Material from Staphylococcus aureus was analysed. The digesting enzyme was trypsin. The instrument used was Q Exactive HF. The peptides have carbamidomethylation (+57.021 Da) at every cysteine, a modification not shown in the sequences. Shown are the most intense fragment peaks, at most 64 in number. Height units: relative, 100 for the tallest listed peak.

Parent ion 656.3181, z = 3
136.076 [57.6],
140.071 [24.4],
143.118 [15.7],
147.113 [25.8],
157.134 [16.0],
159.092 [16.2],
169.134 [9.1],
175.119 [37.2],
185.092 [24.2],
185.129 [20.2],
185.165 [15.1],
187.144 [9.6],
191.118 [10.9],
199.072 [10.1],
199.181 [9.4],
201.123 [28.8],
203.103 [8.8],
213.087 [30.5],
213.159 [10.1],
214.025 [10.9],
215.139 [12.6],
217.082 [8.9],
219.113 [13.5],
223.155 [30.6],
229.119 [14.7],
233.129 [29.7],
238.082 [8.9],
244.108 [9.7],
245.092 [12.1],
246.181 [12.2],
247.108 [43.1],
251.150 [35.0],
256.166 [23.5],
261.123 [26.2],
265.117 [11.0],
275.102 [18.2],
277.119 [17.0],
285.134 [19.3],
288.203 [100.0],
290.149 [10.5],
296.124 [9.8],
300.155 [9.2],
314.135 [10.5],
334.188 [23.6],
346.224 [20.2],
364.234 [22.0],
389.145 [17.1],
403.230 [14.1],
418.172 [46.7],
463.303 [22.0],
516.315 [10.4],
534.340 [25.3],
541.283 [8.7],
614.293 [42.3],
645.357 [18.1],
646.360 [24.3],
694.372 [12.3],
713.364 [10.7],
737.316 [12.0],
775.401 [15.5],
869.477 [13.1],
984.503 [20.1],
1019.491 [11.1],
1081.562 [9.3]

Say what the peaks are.
| m/z | ion |
|---|---|
| 136.076 | Y immonium |
| 418.172 | y3 |
| 614.293 | y5 |
| 251.150 | b2 |
| 223.155 | a2 |
| 534.340 | b5 |
| 334.188 | PVH internal |
| 364.234 | b3 |
| 463.303 | b4 |
| 346.224 | b3-H2O |
| 775.401 | b14++ |
| 694.372 | b6 |
| 713.364 | y6 |

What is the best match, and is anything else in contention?
HIIVACEGNPYVPVHFD (confident)